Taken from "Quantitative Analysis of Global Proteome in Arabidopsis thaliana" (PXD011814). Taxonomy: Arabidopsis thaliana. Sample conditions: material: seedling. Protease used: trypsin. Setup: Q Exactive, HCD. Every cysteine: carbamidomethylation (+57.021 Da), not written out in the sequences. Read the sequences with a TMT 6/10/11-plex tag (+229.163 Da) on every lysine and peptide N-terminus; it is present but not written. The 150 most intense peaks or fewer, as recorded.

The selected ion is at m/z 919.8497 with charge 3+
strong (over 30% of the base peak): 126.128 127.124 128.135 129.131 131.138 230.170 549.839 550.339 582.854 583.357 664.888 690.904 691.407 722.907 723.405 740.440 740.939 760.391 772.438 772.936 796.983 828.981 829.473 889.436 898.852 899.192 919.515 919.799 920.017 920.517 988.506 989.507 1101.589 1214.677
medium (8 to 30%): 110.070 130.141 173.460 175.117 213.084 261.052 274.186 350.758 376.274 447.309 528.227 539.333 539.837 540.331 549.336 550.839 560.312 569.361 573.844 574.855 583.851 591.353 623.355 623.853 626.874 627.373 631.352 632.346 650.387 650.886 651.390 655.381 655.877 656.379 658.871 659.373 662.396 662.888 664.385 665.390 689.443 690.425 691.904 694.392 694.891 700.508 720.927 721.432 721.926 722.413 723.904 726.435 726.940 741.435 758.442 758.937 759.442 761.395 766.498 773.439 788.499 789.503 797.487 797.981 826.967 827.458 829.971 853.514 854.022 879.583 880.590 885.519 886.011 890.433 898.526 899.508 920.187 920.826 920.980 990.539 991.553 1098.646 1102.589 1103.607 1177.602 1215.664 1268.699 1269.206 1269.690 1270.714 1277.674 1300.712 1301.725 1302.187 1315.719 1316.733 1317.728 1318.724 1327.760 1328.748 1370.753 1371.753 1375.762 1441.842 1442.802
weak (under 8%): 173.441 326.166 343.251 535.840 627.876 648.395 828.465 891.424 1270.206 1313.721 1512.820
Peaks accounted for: y1 = 175.117, y6 = 560.312, y7 = 631.352, y8 = 760.391, y9 = 889.436, y10 = 988.506, y11 = 1101.589, y12 = 1214.677, y13 = 1313.721, y14 = 1370.753, y16 = 1512.820, b1 = 343.251, b2 = 700.508, b2^2 = 350.758, b5 = 1098.646, b5^2 = 549.839, b6^2 = 623.355, b7 = 1316.733, b7^2 = 658.871, b8^2 = 694.392, b9^2 = 722.907, b10^2 = 772.438, b11^2 = 828.981, b12^2 = 885.519, intact tag = 230.170, reporter = 126.128, reporter = 127.124, reporter = 128.135, reporter = 129.131, reporter = 130.141, reporter = 131.138, b5^2 iso1 = 550.339, b5^2 iso2 = 550.839, b6^2 iso1 = 623.853, b7^2 iso1 = 659.373, b8^2 iso1 = 694.891, b9^2 iso1 = 723.405, b9^2 iso2 = 723.904, y8 iso1 = 761.395, b10^2 iso1 = 772.936, b10^2 iso2 = 773.439, y9 iso1 = 890.433, y10 iso1 = 989.507, y11 iso1 = 1102.589, b7 iso1 = 1317.728, b7 iso2 = 1318.724, y14 iso1 = 1371.753
Best hit: LKPWDM(ox)AAGVLIVEEAGGAVTR
Confidence in the match: almost certain
Error: -1.0 ppm; Intensity explained: 40%; Backbone bonds with an ion: 15 of 21; Order not fixed by the main ion series: P3-D5, G17-T21